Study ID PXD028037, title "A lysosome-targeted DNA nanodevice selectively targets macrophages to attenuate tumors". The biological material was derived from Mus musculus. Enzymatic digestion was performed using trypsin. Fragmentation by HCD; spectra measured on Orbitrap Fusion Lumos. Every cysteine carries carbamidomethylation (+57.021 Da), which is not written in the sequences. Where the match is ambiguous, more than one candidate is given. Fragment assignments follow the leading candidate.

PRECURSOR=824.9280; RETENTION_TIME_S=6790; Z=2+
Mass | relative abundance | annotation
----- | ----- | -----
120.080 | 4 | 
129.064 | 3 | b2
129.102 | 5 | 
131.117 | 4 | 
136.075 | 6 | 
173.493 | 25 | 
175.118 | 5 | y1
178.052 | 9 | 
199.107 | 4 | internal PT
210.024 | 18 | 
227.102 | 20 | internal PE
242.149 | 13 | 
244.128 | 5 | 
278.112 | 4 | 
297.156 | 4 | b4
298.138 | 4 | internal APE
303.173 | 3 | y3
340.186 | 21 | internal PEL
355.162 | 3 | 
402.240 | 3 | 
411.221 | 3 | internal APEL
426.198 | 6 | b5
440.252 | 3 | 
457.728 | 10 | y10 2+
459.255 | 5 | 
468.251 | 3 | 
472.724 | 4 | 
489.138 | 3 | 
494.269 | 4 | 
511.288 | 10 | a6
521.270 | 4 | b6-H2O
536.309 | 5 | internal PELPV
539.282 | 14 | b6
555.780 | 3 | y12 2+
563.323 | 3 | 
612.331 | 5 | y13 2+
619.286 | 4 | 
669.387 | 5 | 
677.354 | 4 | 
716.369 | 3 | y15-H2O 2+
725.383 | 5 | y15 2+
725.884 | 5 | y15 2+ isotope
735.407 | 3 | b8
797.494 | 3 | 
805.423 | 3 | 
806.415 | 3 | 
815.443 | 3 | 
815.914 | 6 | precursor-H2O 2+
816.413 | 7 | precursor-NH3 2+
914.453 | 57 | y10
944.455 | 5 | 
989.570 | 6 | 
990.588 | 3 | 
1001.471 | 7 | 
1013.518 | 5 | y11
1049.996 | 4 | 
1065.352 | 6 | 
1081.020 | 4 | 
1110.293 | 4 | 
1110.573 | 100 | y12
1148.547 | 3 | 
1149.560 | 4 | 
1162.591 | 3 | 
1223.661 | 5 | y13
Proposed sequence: GAAPELPVPTGGPMAGAR [almost certain, 99%]
Elemental formula: C71H117N21O22S
Explained intensity: 62%
Bond coverage: 9 of 17
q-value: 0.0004
Protein: V-type proton ATPase subunit B, brain isoform (Atp6v1b2, P62814)
Position in protein: 12-29
Organism: Mus musculus
Order not shown by the fragments: G1-A2, P9-A15, G16-A17